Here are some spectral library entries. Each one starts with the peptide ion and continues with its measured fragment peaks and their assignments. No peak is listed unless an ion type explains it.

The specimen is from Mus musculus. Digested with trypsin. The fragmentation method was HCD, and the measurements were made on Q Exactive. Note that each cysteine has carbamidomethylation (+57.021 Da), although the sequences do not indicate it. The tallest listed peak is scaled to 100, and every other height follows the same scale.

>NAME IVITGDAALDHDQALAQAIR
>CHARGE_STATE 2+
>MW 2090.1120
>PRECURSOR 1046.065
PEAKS
175.119(35) y1,185.165(39) a2,213.160(90) b2,215.138(13) internal IT,
271.140(27) internal AQA,326.242(38) b3,359.239(33) y3,387.186(22) internal ITGD,
427.293(15) b4,487.299(20) y4,558.336(49) y5,599.338(22) b6,
671.415(21) y6,741.411(21) b8,746.894(49) y14 2+,870.517(27) y8,
883.446(49) y17 2+,883.942(69) y17 2+ isotope,939.991(87) y18 2+,985.543(37) y9,
1037.046(30) p-H2O 2+,1106.584(27) b11,1122.601(100) y10,1237.631(93) y11,
1350.714(85) y12,1421.737(65) y13,1492.783(33) y14,1493.794(38) y14 isotope,
1664.844(34) y16,1765.874(51) y17
END
P(correct): 0.99

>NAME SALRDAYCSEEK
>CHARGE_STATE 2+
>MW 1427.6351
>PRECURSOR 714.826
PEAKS
102.055(28) Imm-E,129.102(100) y1-H2O,130.086(54) y1-NH3,131.082(11) a2,
136.076(34) Imm-Y,147.113(97) y1,159.077(18) b2,258.145(71) y2-H2O,
276.156(63) y2,387.186(19) y3-H2O,428.254(29) b4,492.229(15) y4,
543.285(13) b5,614.323(14) b6,652.251(13) y5,777.389(20) b7,
1024.450(15) b9,1125.503(16) a10,1153.505(46) b10,1282.528(30) b11
END
P(correct): 0.99